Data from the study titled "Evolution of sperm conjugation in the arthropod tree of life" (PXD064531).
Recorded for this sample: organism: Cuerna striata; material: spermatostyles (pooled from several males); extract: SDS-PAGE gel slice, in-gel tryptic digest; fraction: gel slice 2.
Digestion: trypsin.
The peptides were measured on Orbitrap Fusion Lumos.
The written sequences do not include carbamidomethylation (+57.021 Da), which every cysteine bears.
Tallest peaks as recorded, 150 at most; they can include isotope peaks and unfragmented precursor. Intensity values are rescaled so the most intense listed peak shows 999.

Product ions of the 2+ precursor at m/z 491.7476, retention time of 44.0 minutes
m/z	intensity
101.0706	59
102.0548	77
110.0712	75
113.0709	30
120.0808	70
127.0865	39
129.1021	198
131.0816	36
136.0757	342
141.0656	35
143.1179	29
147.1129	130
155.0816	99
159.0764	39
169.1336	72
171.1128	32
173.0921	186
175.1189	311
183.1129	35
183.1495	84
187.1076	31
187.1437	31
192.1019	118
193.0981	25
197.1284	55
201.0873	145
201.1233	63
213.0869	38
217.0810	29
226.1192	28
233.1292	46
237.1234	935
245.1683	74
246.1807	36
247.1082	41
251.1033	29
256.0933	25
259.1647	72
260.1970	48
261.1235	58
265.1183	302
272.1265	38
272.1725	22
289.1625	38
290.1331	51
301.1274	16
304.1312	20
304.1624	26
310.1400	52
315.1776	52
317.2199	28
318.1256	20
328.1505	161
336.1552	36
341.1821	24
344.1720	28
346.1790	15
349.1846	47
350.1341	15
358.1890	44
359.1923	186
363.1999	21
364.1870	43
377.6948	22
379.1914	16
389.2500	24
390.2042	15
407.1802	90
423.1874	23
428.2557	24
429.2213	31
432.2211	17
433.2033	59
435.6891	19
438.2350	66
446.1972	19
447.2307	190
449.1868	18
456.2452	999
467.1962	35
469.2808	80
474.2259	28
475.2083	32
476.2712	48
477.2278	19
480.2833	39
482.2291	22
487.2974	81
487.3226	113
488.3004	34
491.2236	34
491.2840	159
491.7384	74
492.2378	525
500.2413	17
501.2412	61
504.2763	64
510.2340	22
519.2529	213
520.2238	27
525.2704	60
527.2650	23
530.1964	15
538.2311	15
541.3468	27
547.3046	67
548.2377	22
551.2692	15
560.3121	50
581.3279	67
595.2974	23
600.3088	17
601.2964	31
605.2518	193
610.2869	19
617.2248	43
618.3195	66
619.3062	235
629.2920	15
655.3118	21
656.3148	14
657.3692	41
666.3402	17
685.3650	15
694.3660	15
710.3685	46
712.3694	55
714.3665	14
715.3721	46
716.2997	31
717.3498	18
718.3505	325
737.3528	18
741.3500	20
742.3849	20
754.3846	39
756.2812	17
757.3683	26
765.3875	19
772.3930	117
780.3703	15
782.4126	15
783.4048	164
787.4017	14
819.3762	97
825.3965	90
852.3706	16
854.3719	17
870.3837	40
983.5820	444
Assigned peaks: 129.1021 -> y1-H2O | 136.0757 -> imm. Y | 147.1129 -> y1 | 237.1234 -> a2 | 247.1082 -> b2-H2O | 265.1183 -> b2 | 310.1400 -> internal-PPD | 341.1821 -> y3-H2O | 346.1790 -> b3-H2O | 359.1923 -> y3 | 364.1870 -> b3 | 432.2211 -> y7-H2O²⁺ | 438.2350 -> y4-H2O | 456.2452 -> y4 | 601.2964 -> y5-H2O | 619.3062 -> y5
Candidates: {"TYVYPPDK": "98%"}
PTMs: none; Formula: C47H67N9O14; Matched intensity: 32%; Observed mass: 981.481 Da; Stretches of unproven order: T1-Y2, P6-D7